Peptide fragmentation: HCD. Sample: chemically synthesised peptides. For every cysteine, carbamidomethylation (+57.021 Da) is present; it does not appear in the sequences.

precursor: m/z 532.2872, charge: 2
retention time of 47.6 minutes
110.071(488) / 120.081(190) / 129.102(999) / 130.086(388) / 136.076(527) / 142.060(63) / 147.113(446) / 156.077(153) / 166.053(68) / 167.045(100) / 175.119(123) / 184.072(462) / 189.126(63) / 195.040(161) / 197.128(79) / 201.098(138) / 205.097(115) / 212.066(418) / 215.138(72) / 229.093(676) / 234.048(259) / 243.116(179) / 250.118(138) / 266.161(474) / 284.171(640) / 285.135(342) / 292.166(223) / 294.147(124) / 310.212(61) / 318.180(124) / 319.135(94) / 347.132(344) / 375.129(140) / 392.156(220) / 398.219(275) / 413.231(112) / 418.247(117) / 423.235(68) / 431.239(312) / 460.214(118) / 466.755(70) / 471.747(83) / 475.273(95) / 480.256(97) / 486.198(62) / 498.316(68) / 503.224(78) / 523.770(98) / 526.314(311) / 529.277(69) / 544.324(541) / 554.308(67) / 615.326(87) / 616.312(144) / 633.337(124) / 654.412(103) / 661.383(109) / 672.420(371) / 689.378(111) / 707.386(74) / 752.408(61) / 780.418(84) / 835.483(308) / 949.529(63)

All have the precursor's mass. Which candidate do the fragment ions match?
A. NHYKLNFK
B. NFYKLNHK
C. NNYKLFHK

Final answer: C, NNYKLFHK. Match counts for b and y ions: 3 for A, 6 for B and 12 for C.

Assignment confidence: very strong, 99%
Peak assignments:
y1-H2O: 129.102
b2: 229.093
y2: 284.171
y4: 544.324
imm. Y: 136.076
imm. H: 110.071
y2-H2O: 266.161
y1: 147.113
b2-NH3: 212.066
y1-NH3: 130.086
y5: 672.420
internal-FH: 285.135
y3: 431.239
y4-H2O: 526.314
y6: 835.483
internal-LFH: 398.219
internal-YK: 292.166
b3: 392.156
imm. F: 120.081
b5-NH3: 616.312
b3-NH3: 375.129
a2: 201.098
b5: 633.337
y6++: 418.247
y3-H2O: 413.231
parent-NH3++: 523.770
y7++: 475.273
b5-H2O: 615.326
b4-NH3: 503.224
y7-NH3++: 466.755
y7: 949.529